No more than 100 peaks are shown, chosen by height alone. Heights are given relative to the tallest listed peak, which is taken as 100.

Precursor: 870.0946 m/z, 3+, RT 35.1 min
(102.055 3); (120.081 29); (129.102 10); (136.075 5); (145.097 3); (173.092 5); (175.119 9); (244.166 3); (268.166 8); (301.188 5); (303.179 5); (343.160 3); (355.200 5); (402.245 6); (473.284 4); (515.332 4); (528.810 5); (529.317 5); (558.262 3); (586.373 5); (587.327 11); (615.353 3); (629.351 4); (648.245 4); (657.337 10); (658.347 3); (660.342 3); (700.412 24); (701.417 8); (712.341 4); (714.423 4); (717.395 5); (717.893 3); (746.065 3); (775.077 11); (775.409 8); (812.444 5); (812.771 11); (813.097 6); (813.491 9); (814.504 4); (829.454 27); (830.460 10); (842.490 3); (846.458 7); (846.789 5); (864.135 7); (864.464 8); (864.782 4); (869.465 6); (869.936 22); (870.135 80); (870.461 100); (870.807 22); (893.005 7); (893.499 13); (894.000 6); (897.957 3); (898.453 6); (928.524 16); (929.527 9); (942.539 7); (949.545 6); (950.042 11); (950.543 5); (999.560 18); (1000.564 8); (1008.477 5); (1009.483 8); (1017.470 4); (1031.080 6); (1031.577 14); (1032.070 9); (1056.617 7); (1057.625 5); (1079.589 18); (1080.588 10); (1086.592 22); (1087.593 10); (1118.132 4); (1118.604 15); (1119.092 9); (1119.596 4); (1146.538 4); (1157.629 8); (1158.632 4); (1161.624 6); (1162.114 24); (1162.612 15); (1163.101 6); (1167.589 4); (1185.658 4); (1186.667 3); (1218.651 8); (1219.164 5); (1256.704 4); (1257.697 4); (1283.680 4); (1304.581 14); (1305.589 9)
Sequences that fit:
#1 IGMGGAAVSSADTGEFASGIELNAVQR - 99%
Molecular formula: C109H178N32O40S
Error: +0.8 ppm
Matched intensity: 26%
Backbone bonds with an ion: 14 of 26
Protein: Phosphoribosylformylglycinamidine synthase (purL, F0RIM6)
Position in protein: 407-433
Precursor neutral mass: 2607.262 Da
Assignments: imm. F (120.081); y7 (829.454); y6 (700.412); y10 (1086.592); y9 (999.560); b15 (1304.581); y5 (587.327); y10 isotope (1087.593); y7 isotope (830.460); b8 (657.337); b15 isotope (1305.589); y1 (175.119); y11 (1157.629); y9 isotope (1000.564); y6 isotope (701.417); y8 (942.539); y3 (402.245); y2 (303.179); b12 (1017.470); y4 (473.284); y11 isotope (1158.632); imm. E (102.055)

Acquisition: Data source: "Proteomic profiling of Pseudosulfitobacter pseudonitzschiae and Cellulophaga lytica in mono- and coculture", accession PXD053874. Species listed for the study: Cellulophaga lytica and Pseudosulfitobacter pseudonitzschiae. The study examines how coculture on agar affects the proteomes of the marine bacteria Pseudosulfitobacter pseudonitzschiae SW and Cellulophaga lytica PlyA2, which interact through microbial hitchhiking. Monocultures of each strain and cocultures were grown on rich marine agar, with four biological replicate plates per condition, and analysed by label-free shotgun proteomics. Conditions of this sample: material: cells from agar colonies; medium: RMAR agar (1.2% agar). Enzyme: trypsin. Fragment spectra were generated by HCD and measured on Orbitrap Exploris 480.